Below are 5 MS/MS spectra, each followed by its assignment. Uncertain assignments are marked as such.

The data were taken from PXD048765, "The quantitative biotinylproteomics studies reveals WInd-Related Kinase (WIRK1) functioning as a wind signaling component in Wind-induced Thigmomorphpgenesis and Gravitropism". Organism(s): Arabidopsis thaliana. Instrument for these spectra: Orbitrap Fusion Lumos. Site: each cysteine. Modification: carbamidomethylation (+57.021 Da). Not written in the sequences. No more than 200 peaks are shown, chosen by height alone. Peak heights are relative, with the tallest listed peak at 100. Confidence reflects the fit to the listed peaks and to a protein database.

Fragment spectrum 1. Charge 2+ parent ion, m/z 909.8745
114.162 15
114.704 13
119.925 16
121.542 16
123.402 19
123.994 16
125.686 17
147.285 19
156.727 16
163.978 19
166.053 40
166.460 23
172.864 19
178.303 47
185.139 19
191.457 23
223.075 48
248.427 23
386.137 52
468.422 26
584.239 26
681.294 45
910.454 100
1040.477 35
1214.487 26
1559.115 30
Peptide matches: no reliable match

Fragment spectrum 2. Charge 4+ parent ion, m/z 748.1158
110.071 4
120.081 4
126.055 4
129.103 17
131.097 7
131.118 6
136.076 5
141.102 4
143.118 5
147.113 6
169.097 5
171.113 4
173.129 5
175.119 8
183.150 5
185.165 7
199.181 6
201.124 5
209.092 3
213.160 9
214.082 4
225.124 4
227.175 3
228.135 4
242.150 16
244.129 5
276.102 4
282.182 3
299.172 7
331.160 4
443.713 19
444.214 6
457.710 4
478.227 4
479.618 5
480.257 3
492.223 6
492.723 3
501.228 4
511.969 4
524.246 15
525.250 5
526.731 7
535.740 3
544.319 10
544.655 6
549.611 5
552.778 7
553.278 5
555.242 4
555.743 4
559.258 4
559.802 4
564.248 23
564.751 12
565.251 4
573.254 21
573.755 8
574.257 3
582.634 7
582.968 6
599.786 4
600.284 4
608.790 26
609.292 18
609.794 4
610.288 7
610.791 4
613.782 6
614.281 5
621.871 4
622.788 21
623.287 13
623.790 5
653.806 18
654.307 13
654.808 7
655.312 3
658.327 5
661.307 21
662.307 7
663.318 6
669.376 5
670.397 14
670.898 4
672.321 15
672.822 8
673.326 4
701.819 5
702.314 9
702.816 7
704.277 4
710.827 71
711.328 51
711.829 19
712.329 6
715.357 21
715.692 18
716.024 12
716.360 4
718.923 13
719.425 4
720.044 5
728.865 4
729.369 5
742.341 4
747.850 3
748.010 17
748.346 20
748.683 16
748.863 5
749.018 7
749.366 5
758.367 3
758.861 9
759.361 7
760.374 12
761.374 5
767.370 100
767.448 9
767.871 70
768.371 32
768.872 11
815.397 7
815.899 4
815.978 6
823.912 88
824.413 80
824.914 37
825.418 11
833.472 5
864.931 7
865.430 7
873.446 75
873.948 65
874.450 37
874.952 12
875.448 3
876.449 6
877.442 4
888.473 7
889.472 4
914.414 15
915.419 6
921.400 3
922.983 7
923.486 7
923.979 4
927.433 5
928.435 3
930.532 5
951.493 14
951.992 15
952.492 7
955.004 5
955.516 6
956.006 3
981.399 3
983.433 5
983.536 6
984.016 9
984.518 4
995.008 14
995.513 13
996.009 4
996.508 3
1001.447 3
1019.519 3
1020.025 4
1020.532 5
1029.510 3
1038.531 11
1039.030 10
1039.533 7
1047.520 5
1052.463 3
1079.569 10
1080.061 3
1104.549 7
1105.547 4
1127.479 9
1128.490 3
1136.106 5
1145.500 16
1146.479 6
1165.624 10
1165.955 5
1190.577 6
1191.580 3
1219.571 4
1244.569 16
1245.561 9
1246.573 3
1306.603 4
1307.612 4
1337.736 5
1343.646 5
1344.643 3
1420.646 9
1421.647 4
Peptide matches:
- LQTHS[+79.9663]GPLSSGVVLINSDSEKVHGYER (0.70)
- LQT[+79.9663]HSGPLSSGVVLINSDSEKVHGYER (0.30)
The site of the modification is ambiguous.
Peak labels (top candidate): immonium H at 110.071; immonium Y at 136.076; internal-LS-CO at 173.129; y(1) at 175.119; internal-VL-CO at 185.165; internal-LI-CO at 199.181; internal-LS at 201.124; internal-VL at 213.160; b(2)-NH3 at 225.124; internal-LI at 227.175; internal-IN at 228.135; b(2) at 242.150; internal-SGV at 244.129; y(5)²⁺ at 331.160; b(8)²⁺ at 457.710; b(4) at 480.257; b(9)-H2O²⁺ at 492.223; b(9)-H2O²⁺ M+1 at 492.723; b(9)²⁺ at 501.228; y(4) at 524.246; y(4) M+1 at 525.250; b(10)-H2O²⁺ at 535.740; y(14)³⁺ at 549.611; y(9)²⁺ at 552.778; y(9)²⁺ M+1 at 553.278; b(11)-H2O²⁺ at 564.248; b(11)-H2O²⁺ M+1 at 564.751; b(11)-H2O²⁺ M+2 at 565.251; b(11)²⁺ at 573.254; b(11)²⁺ M+1 at 573.755; b(11)²⁺ M+2 at 574.257; y(15)³⁺ at 582.634; y(15)³⁺ M+1 at 582.968; b(12)-H2O²⁺ at 613.782; b(12)-H2O²⁺ M+1 at 614.281; b(12)²⁺ at 622.788; b(12)²⁺ M+1 at 623.287; b(12)²⁺ M+2 at 623.790; y(11)²⁺ at 653.806; y(11)²⁺ M+1 at 654.307; y(11)²⁺ M+2 at 654.808; y(11)²⁺ M+3 at 655.312; y(5) at 661.307; y(5) M+1 at 662.307; y(5) M+2 at 663.318; b(13)²⁺ at 672.321; b(13)²⁺ M+1 at 672.822; b(13)²⁺ M+2 at 673.326; y(12)-H2O²⁺ at 701.819; y(12)-NH3²⁺ at 702.314; y(12)-NH3²⁺ M+1 at 702.816; b(6) at 704.277; y(12)²⁺ at 710.827; y(12)²⁺ M+1 at 711.328; y(12)²⁺ M+2 at 711.829; y(12)²⁺ M+3 at 712.329; b(14)²⁺ at 728.865; b(14)²⁺ M+1 at 729.369; y(13)-H2O²⁺ at 758.367; y(13)-NH3²⁺ at 758.861; y(13)-NH3²⁺ M+1 at 759.361; y(6) at 760.374; y(6) M+1 at 761.374; y(13)²⁺ at 767.370; y(13)²⁺ M+1 at 767.871; y(13)²⁺ M+2 at 768.371; y(13)²⁺ M+3 at 768.872; y(14)-NH3²⁺ at 815.397; y(14)-NH3²⁺ M+1 at 815.899; y(14)²⁺ at 823.912; y(14)²⁺ M+1 at 824.413; y(14)²⁺ M+2 at 824.914; y(14)²⁺ M+3 at 825.418; y(15)-NH3²⁺ at 864.931; y(15)-NH3²⁺ M+1 at 865.430; y(15)²⁺ at 873.446; y(15)²⁺ M+1 at 873.948; y(15)²⁺ M+2 at 874.450; y(15)²⁺ M+3 at 874.952; y(7) at 888.473; y(7) M+1 at 889.472; b(8) at 914.414; b(8) M+1 at 915.419; y(16)²⁺ at 922.983; y(16)²⁺ M+1 at 923.486; y(16)²⁺ M+2 at 923.979; y(17)²⁺ at 951.493; y(17)²⁺ M+1 at 951.992; y(17)²⁺ M+2 at 952.492; b(9)-H2O at 983.433; y(18)²⁺ at 995.008; y(18)²⁺ M+1 at 995.513; y(18)²⁺ M+2 at 996.009; y(18)²⁺ M+3 at 996.508; b(9) at 1001.447; y(19)-H2O²⁺ at 1029.510; y(19)²⁺ at 1038.531; y(19)²⁺ M+1 at 1039.030; y(19)²⁺ M+2 at 1039.533; b(11)-H3PO4 at 1047.520; y(9) at 1104.549; y(9) M+1 at 1105.547; b(11) at 1145.500; y(10) at 1219.571; b(12) at 1244.569; b(12) M+1 at 1245.561; b(12) M+2 at 1246.573; y(11) at 1306.603; y(11) M+1 at 1307.612; b(13) at 1343.646; b(13) M+1 at 1344.643; y(12) at 1420.646; y(12) M+1 at 1421.647

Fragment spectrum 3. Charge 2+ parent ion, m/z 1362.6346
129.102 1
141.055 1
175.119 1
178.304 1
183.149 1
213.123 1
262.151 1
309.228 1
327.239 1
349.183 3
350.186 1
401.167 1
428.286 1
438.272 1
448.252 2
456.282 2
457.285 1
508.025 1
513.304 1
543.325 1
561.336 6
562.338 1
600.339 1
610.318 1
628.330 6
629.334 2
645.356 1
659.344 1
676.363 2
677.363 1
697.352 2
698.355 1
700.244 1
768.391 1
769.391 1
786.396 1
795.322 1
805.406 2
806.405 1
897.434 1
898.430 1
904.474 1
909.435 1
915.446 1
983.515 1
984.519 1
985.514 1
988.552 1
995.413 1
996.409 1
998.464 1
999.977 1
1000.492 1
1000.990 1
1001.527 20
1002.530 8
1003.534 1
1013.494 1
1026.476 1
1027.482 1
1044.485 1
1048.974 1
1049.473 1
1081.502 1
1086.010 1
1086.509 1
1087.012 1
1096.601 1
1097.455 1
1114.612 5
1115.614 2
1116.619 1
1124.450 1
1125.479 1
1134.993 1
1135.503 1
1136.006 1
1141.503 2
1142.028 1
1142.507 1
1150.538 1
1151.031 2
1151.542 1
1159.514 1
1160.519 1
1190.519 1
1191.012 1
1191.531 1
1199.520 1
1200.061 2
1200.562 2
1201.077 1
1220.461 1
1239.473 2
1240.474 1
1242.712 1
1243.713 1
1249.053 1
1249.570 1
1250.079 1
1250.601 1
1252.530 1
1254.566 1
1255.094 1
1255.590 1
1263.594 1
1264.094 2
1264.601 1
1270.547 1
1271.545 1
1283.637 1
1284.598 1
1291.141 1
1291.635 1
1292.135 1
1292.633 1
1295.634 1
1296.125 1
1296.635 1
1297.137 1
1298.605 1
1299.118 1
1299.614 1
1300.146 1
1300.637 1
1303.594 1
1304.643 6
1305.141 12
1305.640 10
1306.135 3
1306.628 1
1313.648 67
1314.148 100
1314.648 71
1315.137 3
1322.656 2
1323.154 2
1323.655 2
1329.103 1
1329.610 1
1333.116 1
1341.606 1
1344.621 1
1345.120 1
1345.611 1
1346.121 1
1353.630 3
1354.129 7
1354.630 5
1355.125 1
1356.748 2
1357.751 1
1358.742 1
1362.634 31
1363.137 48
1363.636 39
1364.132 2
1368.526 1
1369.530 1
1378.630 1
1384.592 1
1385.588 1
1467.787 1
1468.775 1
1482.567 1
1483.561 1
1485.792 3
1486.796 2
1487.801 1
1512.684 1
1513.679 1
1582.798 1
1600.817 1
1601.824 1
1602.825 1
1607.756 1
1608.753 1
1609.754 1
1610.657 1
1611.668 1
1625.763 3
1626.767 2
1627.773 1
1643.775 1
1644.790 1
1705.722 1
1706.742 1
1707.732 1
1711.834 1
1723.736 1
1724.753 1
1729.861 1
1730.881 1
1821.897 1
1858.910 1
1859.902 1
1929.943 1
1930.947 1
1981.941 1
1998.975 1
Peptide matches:
- KVVEGDS[+79.9663]AEEDENKLPVEDIVSSR (0.99)
Peak labels: y(1) at 175.119; y(2) at 262.151; b(3)-H2O at 309.228; b(3) at 327.239; y(3) at 349.183; y(3) M+1 at 350.186; internal-VEGD at 401.167; a(4) at 428.286; b(4)-H2O at 438.272; y(4) at 448.252; b(4) at 456.282; b(4) M+1 at 457.285; b(5) at 513.304; y(5)-H2O at 543.325; y(5) at 561.336; y(5) M+1 at 562.338; a(6) at 600.339; b(6)-H2O at 610.318; b(6) at 628.330; b(6) M+1 at 629.334; y(6) at 676.363; y(6) M+1 at 677.363; b(7)-H3PO4 at 697.352; b(7)-H3PO4 M+1 at 698.355; b(8)-H3PO4 at 768.391; b(8)-H3PO4 M+1 at 769.391; b(7) at 795.322; y(7) at 805.406; y(7) M+1 at 806.405; b(9)-H3PO4 at 897.434; b(9)-H3PO4 M+1 at 898.430; y(8) at 904.474; y(9)-H2O at 983.515; y(9)-H2O M+1 at 984.519; y(9)-H2O M+2 at 985.514; b(9) at 995.413; b(9) M+1 at 996.409; y(18)-H3PO4²⁺ at 999.977; y(18)-H3PO4²⁺ M+1 at 1000.492; y(18)-H3PO4²⁺ M+2 at 1000.990; y(9) at 1001.527; y(9) M+1 at 1002.530; y(9) M+2 at 1003.534; b(10)-H3PO4 at 1026.476; b(10)-H3PO4 M+1 at 1027.482; y(18)²⁺ at 1048.974; y(18)²⁺ M+1 at 1049.473; y(20)-H3PO4²⁺ at 1086.010; y(20)-H3PO4²⁺ M+1 at 1086.509; y(20)-H3PO4²⁺ M+2 at 1087.012; y(10)-H2O at 1096.601; y(10) at 1114.612; y(10) M+1 at 1115.614; y(10) M+2 at 1116.619; b(10) at 1124.450; y(20)²⁺ at 1134.993; y(20)²⁺ M+1 at 1135.503; y(20)²⁺ M+2 at 1136.006; b(11)-H3PO4 at 1141.503; b(11)-H3PO4 M+1 at 1142.507; y(21)-H3PO4²⁺ at 1150.538; y(21)-H3PO4²⁺ M+1 at 1151.031; y(21)-H3PO4²⁺ M+2 at 1151.542; y(21)-H2O²⁺ at 1190.519; y(21)-H2O²⁺ M+1 at 1191.012; y(21)-H2O²⁺ M+2 at 1191.531; y(21)²⁺ at 1199.520; y(22)-H3PO4²⁺ at 1200.061; y(22)-H3PO4²⁺ M+1 at 1200.562; y(22)-H3PO4²⁺ M+2 at 1201.077; b(11) at 1239.473; b(11) M+1 at 1240.474; y(11) at 1242.712; y(11) M+1 at 1243.713; y(22)²⁺ at 1249.053; y(22)²⁺ M+1 at 1249.570; y(22)²⁺ M+2 at 1250.079; y(22)²⁺ M+3 at 1250.601; b(12)-H3PO4 at 1270.547; b(12)-H3PO4 M+1 at 1271.545; precursor-H3PO4²⁺ at 1313.648; precursor-H3PO4²⁺ M+1 at 1314.148; precursor-H3PO4²⁺ M+2 at 1314.648; precursor-H3PO4²⁺ M+3 at 1315.137; precursor-H2O²⁺ at 1353.630; precursor-NH3²⁺ at 1354.129; precursor-NH3²⁺ M+1 at 1354.630; precursor-NH3²⁺ M+2 at 1355.125; y(12) at 1356.748; y(12) M+1 at 1357.751; y(12) M+2 at 1358.742; precursor²⁺ at 1362.634; precursor²⁺ M+1 at 1363.137; precursor²⁺ M+2 at 1363.636; precursor²⁺ M+3 at 1364.132; b(12) at 1368.526; b(12) M+1 at 1369.530; b(13)-H3PO4 at 1384.592; b(13)-H3PO4 M+1 at 1385.588; y(13)-H2O at 1467.787; y(13)-NH3 at 1468.775; b(13) at 1482.567; b(13) M+1 at 1483.561; y(13) at 1485.792; y(13) M+1 at 1486.796; y(13) M+2 at 1487.801; b(14)-H3PO4 at 1512.684; b(14)-H3PO4 M+1 at 1513.679; y(14)-H2O at 1582.798; y(14) at 1600.817; y(14) M+1 at 1601.824; y(14) M+2 at 1602.825; b(14) at 1610.657; b(14) M+1 at 1611.668; b(15)-H3PO4 at 1625.763; b(15)-H3PO4 M+1 at 1626.767; b(15)-H3PO4 M+2 at 1627.773; b(15)-H2O at 1705.722; b(15)-H2O M+1 at 1706.742; b(15)-H2O M+2 at 1707.732; b(15) at 1723.736; b(15) M+1 at 1724.753; y(15) at 1729.861; y(15) M+1 at 1730.881; b(17)-H3PO4 at 1821.897; y(16) at 1858.910; y(16) M+1 at 1859.902; y(17) at 1929.943; y(17) M+1 at 1930.947; y(18)-H3PO4 at 1998.975

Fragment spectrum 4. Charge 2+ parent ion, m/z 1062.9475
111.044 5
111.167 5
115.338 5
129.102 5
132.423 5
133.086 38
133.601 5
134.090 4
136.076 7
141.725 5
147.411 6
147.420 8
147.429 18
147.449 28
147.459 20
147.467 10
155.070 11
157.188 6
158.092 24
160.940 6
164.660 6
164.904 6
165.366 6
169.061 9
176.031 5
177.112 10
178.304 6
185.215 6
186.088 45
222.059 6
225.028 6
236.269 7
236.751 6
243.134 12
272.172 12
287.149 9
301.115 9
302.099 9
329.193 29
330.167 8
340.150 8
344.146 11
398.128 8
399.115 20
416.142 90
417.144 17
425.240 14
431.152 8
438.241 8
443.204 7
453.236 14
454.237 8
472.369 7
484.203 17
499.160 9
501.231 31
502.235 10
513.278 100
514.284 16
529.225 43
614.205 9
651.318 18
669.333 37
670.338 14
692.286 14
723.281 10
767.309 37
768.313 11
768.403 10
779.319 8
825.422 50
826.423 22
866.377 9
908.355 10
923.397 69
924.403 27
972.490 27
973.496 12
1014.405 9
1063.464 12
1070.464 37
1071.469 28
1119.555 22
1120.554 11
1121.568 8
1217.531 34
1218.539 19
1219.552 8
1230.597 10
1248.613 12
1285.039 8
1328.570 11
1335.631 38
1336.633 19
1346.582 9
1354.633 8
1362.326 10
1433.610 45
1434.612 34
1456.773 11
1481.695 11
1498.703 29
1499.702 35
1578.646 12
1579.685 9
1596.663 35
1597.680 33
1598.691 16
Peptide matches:
- NADDIYSEFFGVSS[+79.9663]PSGPR (0.95)
Peak labels: immonium Y at 136.076; a(2) at 158.092; b(2)-NH3 at 169.061; b(2) at 186.088; y(2) at 272.172; b(3) at 301.115; internal-ADD at 302.099; y(3) at 329.193; internal-DDI at 344.146; b(4)-H2O at 398.128; b(4)-NH3 at 399.115; b(4) at 416.142; b(4) M+1 at 417.144; a(5) at 501.231; a(5) M+1 at 502.235; y(5) at 513.278; y(5) M+1 at 514.284; b(5) at 529.225; y(7)-H3PO4 at 669.333; y(7)-H3PO4 M+1 at 670.338; b(6) at 692.286; y(7) at 767.309; y(7) M+1 at 768.313; y(8)-H3PO4 at 768.403; b(7) at 779.319; y(9)-H3PO4 at 825.422; y(9)-H3PO4 M+1 at 826.423; y(8) at 866.377; b(8) at 908.355; y(9) at 923.397; y(9) M+1 at 924.403; y(10)-H3PO4 at 972.490; y(10)-H3PO4 M+1 at 973.496; y(10) at 1070.464; y(10) M+1 at 1071.469; y(11)-H3PO4 at 1119.555; y(11)-H3PO4 M+1 at 1120.554; y(11)-H3PO4 M+2 at 1121.568; y(11) at 1217.531; y(11) M+1 at 1218.539; y(11) M+2 at 1219.552; y(12)-H2O at 1328.570; y(13)-H3PO4 at 1335.631; y(13)-H3PO4 M+1 at 1336.633; y(12) at 1346.582; y(13) at 1433.610; y(13) M+1 at 1434.612; y(14)-H3PO4 at 1498.703; y(14)-H3PO4 M+1 at 1499.702; y(14) at 1596.663; y(14) M+1 at 1597.680; y(14) M+2 at 1598.691

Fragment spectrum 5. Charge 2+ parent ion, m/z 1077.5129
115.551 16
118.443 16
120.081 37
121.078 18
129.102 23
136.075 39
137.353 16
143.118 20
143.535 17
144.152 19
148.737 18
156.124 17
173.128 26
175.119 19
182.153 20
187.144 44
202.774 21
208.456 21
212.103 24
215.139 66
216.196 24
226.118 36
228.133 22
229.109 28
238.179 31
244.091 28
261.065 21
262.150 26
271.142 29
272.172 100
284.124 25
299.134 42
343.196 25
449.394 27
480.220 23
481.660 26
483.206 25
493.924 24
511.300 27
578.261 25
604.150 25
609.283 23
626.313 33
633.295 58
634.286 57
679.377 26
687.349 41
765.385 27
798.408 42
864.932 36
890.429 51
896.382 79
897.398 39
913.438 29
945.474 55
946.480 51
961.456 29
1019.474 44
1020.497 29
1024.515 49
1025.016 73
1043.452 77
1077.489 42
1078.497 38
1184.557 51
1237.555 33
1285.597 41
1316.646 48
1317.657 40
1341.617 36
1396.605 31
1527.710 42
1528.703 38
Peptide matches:
- TLNPSNLEELFSAEVAS[+79.9663]PR (0.99)
Peak labels: immonium F at 120.081; y(1) at 175.119; a(2) at 187.144; b(2) at 215.139; y(2) at 272.172; internal-NPS at 299.134; y(5)-H3PO4 at 511.300; y(5) at 609.283; y(11)-H2O²⁺ at 634.286; y(8)-H3PO4 at 798.408; y(8) at 896.382; y(8) M+1 at 897.398; y(16)²⁺ at 913.438; y(9)-H3PO4 at 945.474; y(9)-H3PO4 M+1 at 946.480; y(17)-H2O²⁺ at 961.456; y(9) at 1043.452; y(11) at 1285.597; y(12)-H3PO4 at 1316.646; y(12)-H3PO4 M+1 at 1317.657; y(12)-H2O at 1396.605; y(13) at 1527.710; y(13) M+1 at 1528.703